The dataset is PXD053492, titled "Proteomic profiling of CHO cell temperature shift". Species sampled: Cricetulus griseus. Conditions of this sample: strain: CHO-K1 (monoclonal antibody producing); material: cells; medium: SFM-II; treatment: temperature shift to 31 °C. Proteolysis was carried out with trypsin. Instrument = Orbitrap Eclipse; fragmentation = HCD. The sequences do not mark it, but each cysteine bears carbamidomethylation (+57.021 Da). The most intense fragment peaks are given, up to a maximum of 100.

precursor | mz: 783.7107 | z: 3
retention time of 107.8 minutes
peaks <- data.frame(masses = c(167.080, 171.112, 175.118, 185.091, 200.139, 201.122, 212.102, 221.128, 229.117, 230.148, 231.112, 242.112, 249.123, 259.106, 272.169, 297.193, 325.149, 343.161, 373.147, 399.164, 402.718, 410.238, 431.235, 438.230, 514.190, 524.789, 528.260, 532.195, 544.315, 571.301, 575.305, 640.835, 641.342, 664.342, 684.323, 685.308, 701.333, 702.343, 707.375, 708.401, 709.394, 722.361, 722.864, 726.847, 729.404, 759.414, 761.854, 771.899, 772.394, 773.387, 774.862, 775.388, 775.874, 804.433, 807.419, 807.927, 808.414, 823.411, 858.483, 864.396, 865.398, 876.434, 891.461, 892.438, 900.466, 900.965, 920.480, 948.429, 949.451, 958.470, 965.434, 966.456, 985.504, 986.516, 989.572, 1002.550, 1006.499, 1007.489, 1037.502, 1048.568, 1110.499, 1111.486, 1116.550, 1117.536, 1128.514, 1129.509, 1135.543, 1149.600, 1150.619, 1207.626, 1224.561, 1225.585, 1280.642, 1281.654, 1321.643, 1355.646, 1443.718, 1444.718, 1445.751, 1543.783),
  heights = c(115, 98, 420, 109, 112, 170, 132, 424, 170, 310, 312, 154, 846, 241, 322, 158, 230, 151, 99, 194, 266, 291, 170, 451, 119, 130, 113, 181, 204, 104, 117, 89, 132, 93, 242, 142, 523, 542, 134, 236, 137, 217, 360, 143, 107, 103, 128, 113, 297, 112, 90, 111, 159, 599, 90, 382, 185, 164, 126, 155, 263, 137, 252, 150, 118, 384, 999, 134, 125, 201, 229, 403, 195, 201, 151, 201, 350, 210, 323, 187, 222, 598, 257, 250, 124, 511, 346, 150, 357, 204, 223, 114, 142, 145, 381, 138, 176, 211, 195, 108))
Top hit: EFGTDWAVYMTKPDGTYVIR
Match probability: 0.90
Monoisotopic mass: 2348.1147 Da
Backbone bonds with an ion: 9 of 19
Explained peaks:
* 920.480 = y8
* 249.123 = a2
* 175.118 = y1
* 722.864 = y12^2 iso1
* 891.461 = y15-H2O^2
* 259.106 = b2-H2O
* 708.401 = y6
* 722.361 = y12^2
* 1444.718 = y12 iso1
* 1048.568 = y9
* 532.195 = b5-H2O
* 1443.718 = y12
* 641.342 = y11^2 iso1
* 524.789 = y9^2
* 949.451 = y16-NH3^2
* 900.466 = y15^2
* 771.899 = y13^2
* 807.419 = y14^2
* 640.835 = y11^2